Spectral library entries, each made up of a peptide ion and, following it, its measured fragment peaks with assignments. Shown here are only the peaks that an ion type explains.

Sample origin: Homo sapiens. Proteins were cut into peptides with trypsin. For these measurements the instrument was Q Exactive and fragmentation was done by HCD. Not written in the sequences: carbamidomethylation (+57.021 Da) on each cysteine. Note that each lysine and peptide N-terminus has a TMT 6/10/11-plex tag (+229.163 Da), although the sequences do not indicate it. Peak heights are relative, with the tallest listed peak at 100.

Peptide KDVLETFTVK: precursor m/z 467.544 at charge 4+
102.0553|5% (imm. E)
120.0809|100% (imm. F)
173.1283|14% (TV-28 internal)
183.1125|2% (TV-18 internal)
201.1233|2% (TV internal)
221.1281|5% (TF-28 internal)
230.1700|45% (intact tag)
231.1126|2% (TF-18 internal)
249.1227|2% (TF internal)
294.2169|2% (b1^2+)
351.7307|58% (b2^2+)
359.2493|2% (y1-17)
376.2752|84% (y1)
401.2646|30% (b3^2+)
457.8067|27% (b4^2+)
475.3436|28% (y2)
477.2732|1% (y6^2+)
522.3283|45% (b5^2+)
563.8467|22% (b6-18^2+)
572.8522|16% (b6^2+)
576.3912|17% (y3)
637.3834|1% (b7-18^2+)
646.3831|1% (b7^2+)
687.9027|2% (b8-18^2+)
702.4545|2% (b2)
705.4479|1% (y4-18)
801.5237|2% (b3)
1043.6484|1% (b5)
ID confidence: very strong

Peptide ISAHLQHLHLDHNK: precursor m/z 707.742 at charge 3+
110.0715|100% (imm. H)
230.1699|95% (intact tag)
314.1920|6% (y3^2+)
315.2590|14% (a1)
319.6943|5% (b4^2+)
343.2537|13% (b1)
366.1766|8% (HLD internal)
367.2290|3% (b5-18^2+)
376.2377|6% (b5^2+)
376.2749|27% (y1)
379.2078|7% (HLQ internal)
428.2471|3% (y5^2+)
430.2836|3% (b2)
440.2650|12% (b6^2+)
473.2915|5% (y2-17)
490.3180|28% (y2)
496.7772|9% (y6^2+)
501.3232|4% (b3)
508.7951|17% (b7^2+)
565.3359|6% (b8^2+)
621.8478|3% (y8^2+)
627.3764|39% (y3)
638.3818|14% (b4)
723.4677|5% (a5)
742.4035|24% (y4)
751.4644|8% (b5)
855.4876|14% (y5)
879.5226|17% (b6)
992.5462|11% (y6)
1016.5823|7% (b7)
1105.6292|3% (y7)
1129.6699|4% (b8)
ID confidence: very strong